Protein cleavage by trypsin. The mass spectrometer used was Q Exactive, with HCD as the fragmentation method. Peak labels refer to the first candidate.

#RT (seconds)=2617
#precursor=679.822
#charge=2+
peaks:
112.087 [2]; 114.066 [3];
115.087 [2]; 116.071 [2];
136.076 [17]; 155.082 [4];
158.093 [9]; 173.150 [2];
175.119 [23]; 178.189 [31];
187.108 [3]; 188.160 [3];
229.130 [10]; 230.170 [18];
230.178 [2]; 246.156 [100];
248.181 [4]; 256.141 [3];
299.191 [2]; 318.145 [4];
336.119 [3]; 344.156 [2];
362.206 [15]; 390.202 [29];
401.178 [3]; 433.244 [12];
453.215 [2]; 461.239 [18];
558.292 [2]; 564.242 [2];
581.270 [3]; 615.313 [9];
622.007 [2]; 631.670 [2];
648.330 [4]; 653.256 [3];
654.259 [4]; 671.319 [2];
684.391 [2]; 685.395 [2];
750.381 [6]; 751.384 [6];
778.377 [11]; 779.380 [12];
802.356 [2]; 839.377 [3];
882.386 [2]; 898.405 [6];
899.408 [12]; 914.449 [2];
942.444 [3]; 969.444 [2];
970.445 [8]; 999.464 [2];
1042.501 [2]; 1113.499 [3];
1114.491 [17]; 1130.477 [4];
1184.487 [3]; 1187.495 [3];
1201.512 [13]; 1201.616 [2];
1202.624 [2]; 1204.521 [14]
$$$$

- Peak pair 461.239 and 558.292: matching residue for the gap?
  The step is 97.053; proline (P) has residue mass 97.053 and matches it.

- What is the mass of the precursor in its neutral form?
  Taking the proton mass 1.00728 off the m/z and then multiplying by 2 gives 1357.629 Da.

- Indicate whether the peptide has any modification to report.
  Yes, it has a TMT 6/10/11-plex tag on the N-terminus and carbamidomethylation on C1.

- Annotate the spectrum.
  246.156 is y2, 390.202 is b1, 175.119 is y1, 230.170 is intact tag, 461.239 is b2, 136.076 is imm Y, 362.206 is a1, 433.244 is a2, 778.377 is b5, 229.130 is y2-NH3, 615.313 is b4, 158.093 is y1-NH3, 898.405 is y8, 750.381 is a5, 318.145 is internal PGY, 155.082 is internal PG, 336.119 is internal YGD, 1113.499 is b8, 401.178 is y7 2+, 581.270 is y5, 653.256 is internal PGYYGD, 344.156 is y3-NH3, 564.242 is y5-NH3, 558.292 is b3, 112.087 is imm R-NH3, 969.444 is y9

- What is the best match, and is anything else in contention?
    [TMT6plex]-C[Carbamidomethyl]APGYYGDAR	99%

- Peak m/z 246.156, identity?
  m/z 246.156 is assigned as y2, that is, the last 2 residues (AR), charge 1+.